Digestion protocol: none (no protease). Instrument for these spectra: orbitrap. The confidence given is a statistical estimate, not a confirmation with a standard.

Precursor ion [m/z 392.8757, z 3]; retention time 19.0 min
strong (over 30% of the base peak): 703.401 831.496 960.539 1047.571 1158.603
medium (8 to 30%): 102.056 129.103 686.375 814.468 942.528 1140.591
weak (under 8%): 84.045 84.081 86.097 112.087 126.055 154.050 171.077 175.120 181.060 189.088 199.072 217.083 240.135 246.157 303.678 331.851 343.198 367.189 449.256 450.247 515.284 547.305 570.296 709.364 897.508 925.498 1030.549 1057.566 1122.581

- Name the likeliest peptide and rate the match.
  ESEKPRGFAR
Assignment confidence: 0.99

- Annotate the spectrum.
  175.120 y1, 246.157 y2, 450.247 y4, 303.678 y5++, 703.401 y6, 831.496 y7, 960.539 y8, 1047.571 y9, 217.083 b2, 686.375 y6-NH3, 814.468 y7-NH3, 942.528 y8-H2O, 1030.549 y9-NH3, 515.284 y9-H2O++, 199.072 b2-H2O, 709.364 b6-H2O, 102.056 a1, 189.088 a2, 84.045 imm(E-H2O), 84.081 imm(K-NH3), 112.087 imm(R-NH3)

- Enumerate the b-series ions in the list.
  b2.

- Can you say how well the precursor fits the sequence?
  Theoretical m/z 392.8755; mass error +0.5 ppm.